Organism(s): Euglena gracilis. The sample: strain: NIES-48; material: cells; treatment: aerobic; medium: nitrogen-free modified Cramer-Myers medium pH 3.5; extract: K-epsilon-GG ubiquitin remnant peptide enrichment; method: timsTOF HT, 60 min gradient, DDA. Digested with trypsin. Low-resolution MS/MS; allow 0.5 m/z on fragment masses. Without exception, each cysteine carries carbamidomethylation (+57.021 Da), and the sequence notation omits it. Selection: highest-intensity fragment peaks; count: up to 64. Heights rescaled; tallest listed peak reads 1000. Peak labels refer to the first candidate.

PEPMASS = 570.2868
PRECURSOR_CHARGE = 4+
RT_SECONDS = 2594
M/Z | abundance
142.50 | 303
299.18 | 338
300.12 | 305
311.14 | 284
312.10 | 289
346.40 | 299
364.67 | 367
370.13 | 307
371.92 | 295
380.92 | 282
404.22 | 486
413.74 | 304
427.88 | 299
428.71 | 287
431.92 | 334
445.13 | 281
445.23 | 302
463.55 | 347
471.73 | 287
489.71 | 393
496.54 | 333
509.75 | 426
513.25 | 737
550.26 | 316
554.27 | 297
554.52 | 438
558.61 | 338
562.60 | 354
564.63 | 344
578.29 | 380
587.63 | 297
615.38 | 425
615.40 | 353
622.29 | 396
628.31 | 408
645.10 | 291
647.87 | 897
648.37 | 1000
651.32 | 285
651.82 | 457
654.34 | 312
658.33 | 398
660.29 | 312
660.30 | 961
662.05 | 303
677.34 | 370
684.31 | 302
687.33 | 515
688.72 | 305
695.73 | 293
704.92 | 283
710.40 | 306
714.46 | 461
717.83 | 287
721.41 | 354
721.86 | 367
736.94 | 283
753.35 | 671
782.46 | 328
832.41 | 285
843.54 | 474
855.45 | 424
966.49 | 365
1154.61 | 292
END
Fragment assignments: 311.14: b3-NH3; 404.22: y4; 562.60: b10(2+); 578.29: y11(2+); 628.31: y6; 647.87: b12(2+); 651.82: y12(2+); 753.35: y14(2+); 855.45: y8; 1154.61: y11
Matches:
  NGRLAM[+15.9949]NGM[+15.9949]FGLEVQSHVTGK 85%
  other 15%
Mods: oxidation on M6 and oxidation on M9; Calculated monoisotopic mass: 2277.0994 Da; Error: +8.2 ppm; Explained intensity: 19%; Source protein: Light-harvesting complex I LH38 proteins (P08976); Position in protein: 502-522; Precursor neutral mass: 2277.118 Da; Order taken from the database: N1-N7, G8-M9, G11-L12, V14-Q15, S16-H17, V18-K21